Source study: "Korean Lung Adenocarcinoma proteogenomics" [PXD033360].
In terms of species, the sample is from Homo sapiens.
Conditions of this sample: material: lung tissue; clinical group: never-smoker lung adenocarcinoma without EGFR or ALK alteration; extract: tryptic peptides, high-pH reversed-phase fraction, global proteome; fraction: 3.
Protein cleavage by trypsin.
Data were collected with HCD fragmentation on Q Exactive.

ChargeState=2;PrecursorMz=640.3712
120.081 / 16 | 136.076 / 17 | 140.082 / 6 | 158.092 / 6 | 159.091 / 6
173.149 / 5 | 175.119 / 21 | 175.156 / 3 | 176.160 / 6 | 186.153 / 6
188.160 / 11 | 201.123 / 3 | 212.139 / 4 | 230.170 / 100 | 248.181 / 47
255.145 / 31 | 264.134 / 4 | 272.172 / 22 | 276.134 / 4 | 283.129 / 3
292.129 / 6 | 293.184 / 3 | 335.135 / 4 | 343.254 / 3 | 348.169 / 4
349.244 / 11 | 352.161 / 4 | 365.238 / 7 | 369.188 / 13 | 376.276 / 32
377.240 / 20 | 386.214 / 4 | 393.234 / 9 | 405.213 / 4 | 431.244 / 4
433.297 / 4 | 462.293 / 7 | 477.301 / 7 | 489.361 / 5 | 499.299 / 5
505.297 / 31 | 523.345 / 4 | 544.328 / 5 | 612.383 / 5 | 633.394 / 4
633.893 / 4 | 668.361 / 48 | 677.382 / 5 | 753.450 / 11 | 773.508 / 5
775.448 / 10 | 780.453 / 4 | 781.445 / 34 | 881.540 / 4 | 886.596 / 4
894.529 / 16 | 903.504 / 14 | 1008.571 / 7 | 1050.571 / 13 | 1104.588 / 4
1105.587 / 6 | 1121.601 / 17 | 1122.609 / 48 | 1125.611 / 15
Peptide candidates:
1. [TMT6plex]-FQYILNPR, 80%
2. [TMT6plex]-FQYLLNPR, 20%
Explained peaks (top candidate): 230.170 -> intact tag, 668.361 -> b3, 781.445 -> b4, 255.145 -> y2-NH3, 505.297 -> b2, 272.172 -> y2, 175.119 -> y1, 377.240 -> b1, 136.076 -> imm Y, 120.081 -> imm F, 894.529 -> b5, 903.504 -> y7, 369.188 -> y3-NH3, 349.244 -> a1, 753.450 -> a4, 775.448 -> y6, 1008.571 -> b6, 477.301 -> a2, 158.092 -> y1-NH3, 292.129 -> int QY, 612.383 -> y5, 499.299 -> y4, 405.213 -> int QYI, 386.214 -> y3, 264.134 -> int QY-CO